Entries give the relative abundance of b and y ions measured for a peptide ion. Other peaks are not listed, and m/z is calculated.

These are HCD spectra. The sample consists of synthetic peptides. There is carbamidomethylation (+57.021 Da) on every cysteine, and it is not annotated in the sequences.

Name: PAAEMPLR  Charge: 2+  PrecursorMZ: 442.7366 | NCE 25
169.0972, 0.41 b2
175.1190, 0.06 y1
240.1343, 0.14 b3
323.1731, 0.01 y5^2
369.1768, 0.11 b4
385.2558, 0.17 y3
500.2173, 0.05 b5
516.2963, 0.26 y4
645.3389, 0.24 y5
716.3760, 1.00 y6
787.4131, 0.76 y7

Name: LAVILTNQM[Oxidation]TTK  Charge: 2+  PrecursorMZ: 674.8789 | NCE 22
185.1284, 0.30 b2
284.1969, 0.60 b3
397.2809, 0.60 b4
510.3650, 0.40 b5
533.2841, 0.20 y9^2
582.8183, 0.30 y10^2
611.4127, 0.10 b6
738.3451, 0.40 y6
839.3928, 1.00 y7
952.4768, 1.00 y8
1065.5609, 0.50 y9

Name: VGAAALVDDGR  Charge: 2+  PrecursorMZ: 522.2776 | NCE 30
157.0972, 0.35 b2
228.1343, 0.53 b3
232.1404, 0.27 y2
299.1714, 0.24 b4
347.1674, 0.15 y3
370.2085, 0.22 b5
462.1943, 0.31 y4
483.2926, 0.14 b6
561.2627, 0.92 y5
674.3468, 1.00 y6
745.3839, 0.87 y7
816.4210, 0.57 y8
887.4581, 0.15 y9
944.4796, 0.45 y10

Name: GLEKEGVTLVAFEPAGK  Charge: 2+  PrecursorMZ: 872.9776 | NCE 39
147.1128, 0.12 y1
171.1128, 0.17 b2
204.1343, 0.44 y2
275.1714, 0.27 y3
300.1554, 0.06 b3
372.2242, 1.00 y4
428.2504, 0.03 b4
501.2667, 0.08 y5
557.2930, 0.13 b5
614.3144, 0.04 b6
648.3351, 0.07 y6
713.3828, 0.04 b7
719.3723, 0.10 y7
771.4141, 0.02 b15^2
814.4305, 0.03 b8
818.4407, 0.04 y8
927.5146, 0.07 b9
931.5247, 0.02 y9
1026.5830, 0.02 b10
1032.5724, 0.04 y10
1097.6201, 0.01 b11